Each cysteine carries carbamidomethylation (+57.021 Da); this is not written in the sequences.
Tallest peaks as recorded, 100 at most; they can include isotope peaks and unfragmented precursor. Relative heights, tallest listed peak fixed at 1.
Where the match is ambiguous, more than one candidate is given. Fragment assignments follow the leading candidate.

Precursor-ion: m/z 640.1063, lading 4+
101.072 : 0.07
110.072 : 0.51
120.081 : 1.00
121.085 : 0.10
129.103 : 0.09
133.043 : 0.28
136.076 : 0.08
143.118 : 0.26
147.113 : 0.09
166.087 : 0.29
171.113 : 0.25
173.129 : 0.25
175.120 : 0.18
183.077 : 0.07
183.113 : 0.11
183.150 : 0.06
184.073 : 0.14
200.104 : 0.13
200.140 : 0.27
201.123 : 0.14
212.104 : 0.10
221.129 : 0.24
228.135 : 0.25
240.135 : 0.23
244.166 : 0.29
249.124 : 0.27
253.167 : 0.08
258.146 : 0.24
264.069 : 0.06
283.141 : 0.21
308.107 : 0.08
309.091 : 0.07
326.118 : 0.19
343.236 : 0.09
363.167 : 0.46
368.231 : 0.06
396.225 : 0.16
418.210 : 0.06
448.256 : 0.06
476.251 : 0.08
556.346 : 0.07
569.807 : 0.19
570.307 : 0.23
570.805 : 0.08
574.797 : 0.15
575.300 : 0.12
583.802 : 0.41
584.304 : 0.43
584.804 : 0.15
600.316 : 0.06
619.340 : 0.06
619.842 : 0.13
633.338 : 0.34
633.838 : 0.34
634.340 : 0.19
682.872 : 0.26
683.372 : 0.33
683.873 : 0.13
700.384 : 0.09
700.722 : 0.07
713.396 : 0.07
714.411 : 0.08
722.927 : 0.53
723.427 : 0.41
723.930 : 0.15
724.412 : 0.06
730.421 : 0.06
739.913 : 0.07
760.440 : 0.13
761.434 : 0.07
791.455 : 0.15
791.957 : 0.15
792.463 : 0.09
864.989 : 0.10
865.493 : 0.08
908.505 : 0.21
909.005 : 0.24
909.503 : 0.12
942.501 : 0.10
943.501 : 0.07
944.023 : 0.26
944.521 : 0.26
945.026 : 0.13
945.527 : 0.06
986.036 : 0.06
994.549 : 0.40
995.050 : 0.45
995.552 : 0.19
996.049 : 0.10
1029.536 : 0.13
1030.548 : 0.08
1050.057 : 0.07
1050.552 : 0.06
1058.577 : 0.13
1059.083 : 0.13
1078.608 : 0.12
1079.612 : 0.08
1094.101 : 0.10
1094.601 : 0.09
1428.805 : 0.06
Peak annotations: 175.120 y(1) +R, 1078.608 y(9), 722.927 y(12)^2 +PLR, 791.455 y(13)^2 +H, 864.989 y(14)^2 +F, 908.505 y(15)^2 +S, 944.023 y(16)^2 +A, 994.549 y(17)^2 +T, 1058.577 y(18)^2 +Q, 1094.101 y(19)^2 +A, 201.123 b(2) +LS, 258.146 b(3) +G, 714.411 y(12)-NH3^2, 986.036 y(17)-NH3^2, 1050.057 y(18)-NH3^2, 183.113 b(2)-H2O, 240.135 b(3)-H2O, 173.129 a(2), 101.072 imm(Q), 110.072 imm(H), 120.081 imm(F), 121.085 imm(F) iso1, 723.427 y(12)^2 iso1, 723.930 y(12)^2 iso2, 791.957 y(13)^2 iso1, 792.463 y(13)^2 iso2, 865.493 y(14)^2 iso1, 909.005 y(15)^2 iso1, 909.503 y(15)^2 iso2, 944.521 y(16)^2 iso1, 945.026 y(16)^2 iso2, 945.527 y(16)^2 iso3, 995.050 y(17)^2 iso1, 995.552 y(17)^2 iso2, 996.049 y(17)^2 iso3, 1050.552 y(18)-NH3^2 iso1, 1059.083 y(18)^2 iso1, 1079.612 y(9) iso1, 1094.601 y(19)^2 iso1
Sequence: LSGLAQTASFHPLRPLFFVATQR (99%)
Mass error: -0.2 ppm; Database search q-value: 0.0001; Protein: Ribosome biogenesis protein erb1 (erb1, Q7SEM3); Position in protein: 610-632; Organism: Neurospora crassa; Precursor neutral mass: 2556.396 Da

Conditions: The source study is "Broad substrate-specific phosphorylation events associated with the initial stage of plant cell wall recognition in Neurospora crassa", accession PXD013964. The sample is from Neurospora crassa. Conditions of this sample: strain: FGSC 2489; genotype: wild type; medium: Vogel's salts, pre-grown on 2% sucrose; treatment: D-xylose; dose: 2 mM; time: 2 minute. Proteins were proteolysed with trypsin. Instrument for these spectra: Q Exactive.